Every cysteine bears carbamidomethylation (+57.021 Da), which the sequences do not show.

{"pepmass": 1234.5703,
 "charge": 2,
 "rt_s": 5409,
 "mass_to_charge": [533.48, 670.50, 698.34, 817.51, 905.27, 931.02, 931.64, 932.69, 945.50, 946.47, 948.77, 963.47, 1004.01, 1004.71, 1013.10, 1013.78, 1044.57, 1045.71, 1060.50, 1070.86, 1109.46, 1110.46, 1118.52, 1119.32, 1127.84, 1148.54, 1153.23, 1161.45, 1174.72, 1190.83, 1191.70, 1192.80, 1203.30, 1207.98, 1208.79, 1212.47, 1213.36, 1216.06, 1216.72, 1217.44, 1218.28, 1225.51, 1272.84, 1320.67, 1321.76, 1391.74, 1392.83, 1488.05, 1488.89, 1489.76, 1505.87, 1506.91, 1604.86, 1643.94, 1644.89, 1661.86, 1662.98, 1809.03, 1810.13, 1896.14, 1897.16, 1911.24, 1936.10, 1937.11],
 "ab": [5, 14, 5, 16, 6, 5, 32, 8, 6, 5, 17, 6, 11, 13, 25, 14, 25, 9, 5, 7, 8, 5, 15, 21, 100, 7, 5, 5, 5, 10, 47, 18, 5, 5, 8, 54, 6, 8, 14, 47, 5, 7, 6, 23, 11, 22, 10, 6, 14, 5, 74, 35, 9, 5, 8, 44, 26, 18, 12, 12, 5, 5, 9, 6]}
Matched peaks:
m/z 533.48: y5
m/z 670.50: y6
m/z 817.51: y7
m/z 931.64: y8
m/z 1044.57: y9
m/z 1191.70: y10
m/z 1320.67: y11
m/z 1391.74: y12
m/z 1505.87: y13
m/z 1604.86: y14
m/z 1661.86: y15
m/z 1809.03: y16
m/z 905.27: y16++
m/z 1896.14: y17
m/z 948.77: y17++
m/z 1013.10: y18++
m/z 1070.86: y19++
m/z 1127.84: y20++
m/z 963.47: b9
m/z 1148.54: b11
m/z 1936.10: b17
m/z 1174.72: y10-NH3
m/z 1488.89: y13-NH3
m/z 1643.94: y15-H2O
m/z 1644.89: y15-NH3
m/z 945.50: b9-H2O
m/z 1060.50: b10-NH3
m/z 932.69: y8 isotope
m/z 1045.71: y9 isotope
m/z 1192.80: y10 isotope
m/z 1321.76: y11 isotope
m/z 1392.83: y12 isotope
m/z 1489.76: y13-NH3 isotope
m/z 1506.91: y13 isotope
m/z 1662.98: y15 isotope
m/z 1810.13: y16 isotope
m/z 1897.16: y17 isotope
m/z 1937.11: b17 isotope
Sequence: VDNDESFGVNAEFLNFHEAVSK (very high, 99%)
Modified residues: none
Intensity explained: 70%
Cleavages seen: 16 of 21
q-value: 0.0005

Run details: The analysed material came from Saccharomyces cerevisiae. Recorded for this sample: material: mother cells; treatment: alpha-factor synchronization; time: one cell cycle after G1 release; fraction: fraction 3. Cleaved with trypsin. The instrument in this experiment was LTQ Orbitrap. Fragment tolerance: 0.5 m/z.